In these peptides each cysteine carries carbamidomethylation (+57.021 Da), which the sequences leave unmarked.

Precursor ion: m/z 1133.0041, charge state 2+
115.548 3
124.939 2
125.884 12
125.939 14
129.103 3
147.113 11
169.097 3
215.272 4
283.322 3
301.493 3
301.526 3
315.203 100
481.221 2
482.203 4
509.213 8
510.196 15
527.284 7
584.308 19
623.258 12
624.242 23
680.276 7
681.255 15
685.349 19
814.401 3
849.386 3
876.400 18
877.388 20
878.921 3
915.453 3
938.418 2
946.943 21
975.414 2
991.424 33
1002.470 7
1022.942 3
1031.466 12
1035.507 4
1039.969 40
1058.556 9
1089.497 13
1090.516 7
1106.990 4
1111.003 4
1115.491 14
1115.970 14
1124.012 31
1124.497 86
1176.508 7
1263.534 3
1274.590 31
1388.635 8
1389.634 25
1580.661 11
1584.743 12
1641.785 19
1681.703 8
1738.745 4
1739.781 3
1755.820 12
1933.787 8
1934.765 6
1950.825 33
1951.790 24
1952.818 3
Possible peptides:
* AN[+0.9840]GEHNGPVNGQSSTETGPDPAK, almost certain, 98%
Modifications: deamidation on N2 | Chemical formula: C91H141N29O39 | Calculated monoisotopic mass: 2263.9941 Da | Precursor mass error: -0.2 ppm | Measured neutral mass: 2263.994 Da | Residues whose order the peaks leave open: A1-N2, G3-E4, P8-V9, G11-Q12, P19-D20, P21-A22
Peak annotations: y1 (147.113), y3 (315.203), y5 (527.284), y6 (584.308), y7 (685.349), y8 (814.401), y9 (915.453), y10 (1002.470), y11 (1089.497), y13 (1274.590), y14 (1388.635), y16 (1584.743), y17 (1641.785), y18 (1755.820), y19^2 (946.943), y21^2 (1039.969), b5 (510.196), b6 (624.242), b7 (681.255), b9 (877.388), b10 (991.424), b12 (1176.508), b13 (1263.534), b16 (1580.661), b17 (1681.703), b18 (1738.745), b20 (1950.825), y1-18 (129.103), y19-17^2 (938.418), y21-17^2 (1031.466), b13-18^2 (623.258), b20-17 (1933.787), a5 (482.203), a9 (849.386), precursor-18^2 (1124.012), precursor-17^2 (1124.497), int(PA) (169.097)

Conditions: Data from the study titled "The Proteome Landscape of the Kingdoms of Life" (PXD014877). Sample details: organism: Gallus gallus; fraction: high-pH fraction 7. The protease used was trypsin. Mass spectrometer Q Exactive, fragmentation HCD.